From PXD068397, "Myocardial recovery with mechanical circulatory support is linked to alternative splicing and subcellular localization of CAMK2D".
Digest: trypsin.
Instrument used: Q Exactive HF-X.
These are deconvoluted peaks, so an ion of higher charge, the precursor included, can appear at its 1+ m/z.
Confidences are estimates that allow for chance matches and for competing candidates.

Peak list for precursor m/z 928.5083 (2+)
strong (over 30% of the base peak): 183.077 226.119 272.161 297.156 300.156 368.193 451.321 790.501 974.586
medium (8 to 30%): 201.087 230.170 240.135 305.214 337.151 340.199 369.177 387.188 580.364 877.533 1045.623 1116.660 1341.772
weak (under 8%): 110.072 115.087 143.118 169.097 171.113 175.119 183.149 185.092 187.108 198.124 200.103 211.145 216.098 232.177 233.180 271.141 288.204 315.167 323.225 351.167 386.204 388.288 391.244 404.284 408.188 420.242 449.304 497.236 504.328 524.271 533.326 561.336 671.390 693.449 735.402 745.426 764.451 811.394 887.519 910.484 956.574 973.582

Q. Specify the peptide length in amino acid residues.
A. The peptide is 15 residues long.

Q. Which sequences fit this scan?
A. [Acetyl]-SAVSQPQAAPSPLEK[TMTpro] (prob. 99%)

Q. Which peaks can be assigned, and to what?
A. 974.586 (y6), 790.501 (y4), 297.156 (int. PQA), 300.156 (b3), 451.321 (y1), 368.193 (int. PQAA), 183.077 (b2-H2O), 226.119 (int. QP), 272.161 (a3), 580.364 (y2), 1045.623 (y7), 201.087 (b2), 369.177 (b4-H2O), 1341.772 (y10), 387.188 (b4), 877.533 (y5), 1116.660 (y8), 305.214 (tag ion), 240.135 (int. AAP), 956.574 (y6-H2O), 198.124 (int. QP-CO), 216.098 (int. SQ), 386.204 (int. AVSQ), 187.108 (int. VS), 143.118 (int. AV-CO), 315.167 (int. VSQ), 271.141 (int. QAA), 497.236 (b5-H2O), 693.449 (y3), 211.145 (int. PL), 524.271 (int. PSPLE), 183.149 (int. PL-CO), 169.097 (int. AP), 185.092 (int. PS), 811.394 (b8), 200.103 (int. QA), 171.113 (int. AV), 671.390 (y10(2+))

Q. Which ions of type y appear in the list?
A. y1, y2, y3, y4, y5, y6, y7, y8 and y10.

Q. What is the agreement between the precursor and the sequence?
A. +0.5 ppm, based on a calculated m/z of 928.5079.

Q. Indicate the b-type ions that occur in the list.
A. b2, b3, b4 and b8.

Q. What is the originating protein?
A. Actin-binding LIM protein 2 (ABLIM2, Q6H8Q1), residues 2 to 16.